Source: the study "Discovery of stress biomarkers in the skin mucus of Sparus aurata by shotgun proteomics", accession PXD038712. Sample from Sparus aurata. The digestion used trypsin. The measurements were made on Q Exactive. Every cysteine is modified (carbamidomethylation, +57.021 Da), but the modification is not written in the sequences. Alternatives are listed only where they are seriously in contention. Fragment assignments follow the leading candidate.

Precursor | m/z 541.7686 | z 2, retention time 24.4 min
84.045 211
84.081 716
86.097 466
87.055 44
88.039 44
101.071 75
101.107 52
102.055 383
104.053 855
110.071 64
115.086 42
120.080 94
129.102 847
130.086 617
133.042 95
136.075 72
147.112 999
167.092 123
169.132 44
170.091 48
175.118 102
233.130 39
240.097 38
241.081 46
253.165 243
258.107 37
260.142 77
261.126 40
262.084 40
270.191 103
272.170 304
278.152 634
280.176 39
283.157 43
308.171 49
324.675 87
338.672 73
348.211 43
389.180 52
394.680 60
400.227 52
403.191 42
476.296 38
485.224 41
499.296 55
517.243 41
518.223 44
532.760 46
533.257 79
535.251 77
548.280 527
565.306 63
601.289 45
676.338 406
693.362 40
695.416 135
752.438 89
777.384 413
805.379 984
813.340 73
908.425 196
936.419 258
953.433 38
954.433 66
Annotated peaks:
y1	147.112
y2	278.152
y4	535.251
y6	813.340
y7^2	485.224
b2	270.191
b4	548.280
b5	676.338
b5^2	338.672
b6	805.379
b6^2	403.191
b7	936.419
y1-H2O	129.102
y1-NH3	130.086
y2-H2O	260.142
y2-NH3	261.126
y3-H2O	389.180
y4-H2O	517.243
y4-NH3	518.223
b2-NH3	253.165
b6-NH3^2	394.680
a6	777.384
a7	908.425
parent-H2O^2	532.760
parent-NH3^2	533.257
int(QE-H2O)	240.097
int(QE)	258.107
imm E-H2O	84.045
imm K-NH3	84.081
imm L/I	86.097
imm D	88.039
imm Q	101.071
imm K	101.107
imm E	102.055
imm M	104.053
imm Y	136.075
Rank 1: IRYDQEMK 99%
Modified residues: none
Chemical formula: C46H75N13O15S
Monoisotopic mass: 1081.5226 Da
Precursor error: +0.0 ppm
Intensity explained: 83%
Bonds covered: 6 of 7
From protein: High mobility group protein B2 (HMGB2, A0A671UQI4)
Observed mass: 1081.523 Da